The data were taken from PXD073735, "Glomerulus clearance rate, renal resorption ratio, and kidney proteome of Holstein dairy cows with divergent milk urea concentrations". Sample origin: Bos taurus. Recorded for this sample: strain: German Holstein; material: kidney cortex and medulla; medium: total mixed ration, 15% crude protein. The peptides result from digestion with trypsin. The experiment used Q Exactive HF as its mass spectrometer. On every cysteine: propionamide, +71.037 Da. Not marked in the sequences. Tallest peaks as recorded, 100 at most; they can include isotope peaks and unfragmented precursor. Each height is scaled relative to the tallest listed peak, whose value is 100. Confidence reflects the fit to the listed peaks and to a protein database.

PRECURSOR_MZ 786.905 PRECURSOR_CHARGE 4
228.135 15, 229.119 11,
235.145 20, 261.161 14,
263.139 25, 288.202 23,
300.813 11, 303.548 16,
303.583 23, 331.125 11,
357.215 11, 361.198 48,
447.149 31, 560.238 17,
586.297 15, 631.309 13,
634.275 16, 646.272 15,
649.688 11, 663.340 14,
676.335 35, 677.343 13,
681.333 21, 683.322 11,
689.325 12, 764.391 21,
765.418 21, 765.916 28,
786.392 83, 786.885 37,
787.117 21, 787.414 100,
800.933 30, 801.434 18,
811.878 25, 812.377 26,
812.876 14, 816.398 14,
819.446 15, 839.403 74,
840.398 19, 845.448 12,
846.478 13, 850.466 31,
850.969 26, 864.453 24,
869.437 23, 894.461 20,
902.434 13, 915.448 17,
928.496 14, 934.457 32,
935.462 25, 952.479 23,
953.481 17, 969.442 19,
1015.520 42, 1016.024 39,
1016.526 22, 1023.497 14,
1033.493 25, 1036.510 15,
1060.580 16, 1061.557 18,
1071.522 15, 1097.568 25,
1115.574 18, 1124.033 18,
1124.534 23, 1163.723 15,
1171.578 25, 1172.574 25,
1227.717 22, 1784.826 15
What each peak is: SQD internal (331.125) | y2 (361.198) | y4-NH3 (560.238) | y5 (676.335) | y5 13C (677.343) | b7 (764.391) | b14 2+ (765.418) | b14 2+ 13C (765.916) | b15 2+ (800.933) | b15 2+ 13C (801.434) | y6 (839.403) | b16 2+ (850.466) | b16 2+ 13C (850.969) | y7-H2O (934.457) | y7-H2O 13C (935.462) | y7 (952.479) | y7 13C (953.481) | b19 2+ (1015.520) | b19 2+ 13C (1016.024) | b19 2+ 13C2 (1016.526) | b10-H2O (1097.568) | b10 (1115.574)
Top candidate: ALTNVHQLTHPFGLAVSQDYIYVTDWR (90%)
Mods: none
Chemical formula: C145H214N38O41
Calculated mass: 3143.5829 Da
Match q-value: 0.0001
Taxon: Bos taurus